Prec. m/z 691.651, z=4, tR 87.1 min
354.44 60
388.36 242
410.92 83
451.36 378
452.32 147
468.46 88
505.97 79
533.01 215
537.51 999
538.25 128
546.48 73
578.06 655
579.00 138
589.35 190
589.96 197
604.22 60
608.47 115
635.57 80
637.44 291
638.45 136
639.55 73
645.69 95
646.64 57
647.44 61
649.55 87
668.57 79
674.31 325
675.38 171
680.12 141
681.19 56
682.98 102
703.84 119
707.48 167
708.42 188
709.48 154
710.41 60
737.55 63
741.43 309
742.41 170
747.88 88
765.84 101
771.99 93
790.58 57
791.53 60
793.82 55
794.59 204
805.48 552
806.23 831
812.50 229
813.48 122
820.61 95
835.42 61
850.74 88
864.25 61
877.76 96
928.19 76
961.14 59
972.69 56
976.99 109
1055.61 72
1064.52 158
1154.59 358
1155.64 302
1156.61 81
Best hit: (tmtpro)-FGVVLDEIK(tmtpro)PSSAPELQAVR [probable]
Formula: C113[13C]14H209N27[15N]4O36; Explained intensity: 29%; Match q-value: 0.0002; Protein match: Coatomer subunit epsilon (COPE, O14579); Location: 66-85
Identified fragments:
ion	m/z
b6++	468.46
b7++	533.01
y11++	578.06
b3+	608.47
b4+	707.48
b9++	805.48
y7+	812.50
y7+ M+1	813.48
b5+	820.61
y13++	850.74
y15++	972.69
b7+	1064.52
y11+	1154.59
y11+ M+1	1155.64

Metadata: This one is from Homo sapiens. Conditions of this sample: strain: HEK293T; material: cultured cells; extract: AHA-labelled newly synthesized proteins, streptavidin enrichment. The proteins were cleaved with trypsin. Spectra were recorded on Orbitrap Fusion Lumos using CID fragmentation. Fragment tolerance: 0.5 m/z.